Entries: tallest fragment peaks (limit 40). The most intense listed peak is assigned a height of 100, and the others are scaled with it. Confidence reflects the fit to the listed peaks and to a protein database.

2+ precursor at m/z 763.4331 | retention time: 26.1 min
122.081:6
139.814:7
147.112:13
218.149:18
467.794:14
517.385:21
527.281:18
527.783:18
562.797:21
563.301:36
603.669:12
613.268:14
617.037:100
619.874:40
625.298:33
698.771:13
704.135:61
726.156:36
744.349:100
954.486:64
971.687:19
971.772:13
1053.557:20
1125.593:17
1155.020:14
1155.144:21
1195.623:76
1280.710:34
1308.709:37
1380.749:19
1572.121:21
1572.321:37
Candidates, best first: {"TIEREDPLVAAIAK": "99%"}
Monoisotopic mass: 1524.8512 Da
Precursor error: +0.3 ppm
Intensity explained: 43%
Backbone bonds with an ion: 7 of 13
Neutral mass: 1524.852 Da
Fragment annotation:
- y1, 147.112
- y2, 218.149
- b9^2, 527.281
- b9^2+i, 527.783
- b10^2, 562.797
- b6, 744.349
- b8, 954.486
- b9, 1053.557
- b11, 1195.623
- a12, 1280.710
- b12, 1308.709

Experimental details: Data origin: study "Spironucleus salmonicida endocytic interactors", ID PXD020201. The sample was prepared from Spironucleus salmonicida. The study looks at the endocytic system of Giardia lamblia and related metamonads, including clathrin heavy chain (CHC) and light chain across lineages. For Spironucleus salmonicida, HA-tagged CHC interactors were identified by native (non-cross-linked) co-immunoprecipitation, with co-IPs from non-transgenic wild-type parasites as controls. The sample: extract: native anti-HA co-immunoprecipitation eluate. Peptides were generated by digestion with trypsin. Measured on Orbitrap Fusion Lumos.